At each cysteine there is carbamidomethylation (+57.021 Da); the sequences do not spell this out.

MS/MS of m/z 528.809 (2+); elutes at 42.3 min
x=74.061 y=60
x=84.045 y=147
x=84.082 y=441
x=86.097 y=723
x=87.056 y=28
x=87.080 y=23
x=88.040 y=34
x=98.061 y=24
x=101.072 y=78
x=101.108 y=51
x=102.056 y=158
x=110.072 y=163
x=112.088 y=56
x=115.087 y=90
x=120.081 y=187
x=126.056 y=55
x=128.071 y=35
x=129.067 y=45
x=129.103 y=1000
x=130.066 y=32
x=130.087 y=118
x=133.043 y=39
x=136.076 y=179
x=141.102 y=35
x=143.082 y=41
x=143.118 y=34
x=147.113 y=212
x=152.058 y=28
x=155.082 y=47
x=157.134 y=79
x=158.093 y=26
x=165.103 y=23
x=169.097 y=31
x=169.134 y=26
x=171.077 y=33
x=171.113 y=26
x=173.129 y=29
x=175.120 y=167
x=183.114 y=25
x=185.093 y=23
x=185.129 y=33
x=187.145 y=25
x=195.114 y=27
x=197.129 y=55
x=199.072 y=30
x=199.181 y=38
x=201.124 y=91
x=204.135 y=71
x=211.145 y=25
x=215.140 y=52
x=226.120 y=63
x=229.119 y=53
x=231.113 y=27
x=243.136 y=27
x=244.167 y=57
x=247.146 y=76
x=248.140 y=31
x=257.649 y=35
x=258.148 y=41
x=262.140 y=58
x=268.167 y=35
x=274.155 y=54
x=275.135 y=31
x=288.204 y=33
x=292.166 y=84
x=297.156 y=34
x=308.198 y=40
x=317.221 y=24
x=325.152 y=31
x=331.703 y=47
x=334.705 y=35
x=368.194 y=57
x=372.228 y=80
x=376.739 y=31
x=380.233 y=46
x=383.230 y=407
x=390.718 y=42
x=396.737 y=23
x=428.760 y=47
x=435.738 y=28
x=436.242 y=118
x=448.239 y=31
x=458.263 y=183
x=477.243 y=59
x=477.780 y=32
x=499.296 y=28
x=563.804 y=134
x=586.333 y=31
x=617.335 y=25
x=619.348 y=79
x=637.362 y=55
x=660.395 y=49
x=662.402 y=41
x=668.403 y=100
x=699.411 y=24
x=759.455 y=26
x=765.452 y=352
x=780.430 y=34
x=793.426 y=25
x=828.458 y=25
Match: KYPPLPVDK (good, 95%)
Chemical formula: C51H81N11O13
Monoisotopic mass: 1055.6015 Da
Intensity explained: 50%
Bonds covered: 5 of 8
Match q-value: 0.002
From protein: Receptor-type tyrosine-protein phosphatase alpha (PTPRA, P18433)
Position in protein: 217-225
Measured neutral mass: 1055.603 Da
Residues whose order the peaks leave open: K1-Y2, P4-L5, P6-V7
Identified fragments: 129.10 is y1-H2O | 86.10 is immonium L/I | 84.08 is immonium K-NH3 | 383.23 is y7^2 | 765.45 is y7 | 147.11 is y1 | 458.26 is y4 | 136.08 is immonium Y | 130.09 is y1-NH3 | 668.40 is y6 | 292.17 is b2 | 619.35 is int(PPLPVD) | 262.14 is y2 | 274.16 is b2-H2O | 101.11 is a1 | 308.20 is int(PPL) | 334.71 is y6^2 | 88.04 is immonium D

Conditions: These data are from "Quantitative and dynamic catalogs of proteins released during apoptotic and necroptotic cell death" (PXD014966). This sample is of Homo sapiens origin. The sample: time: 3 h; method: label-free. The proteins were cleaved with trypsin. For these spectra the fragmentation method was HCD.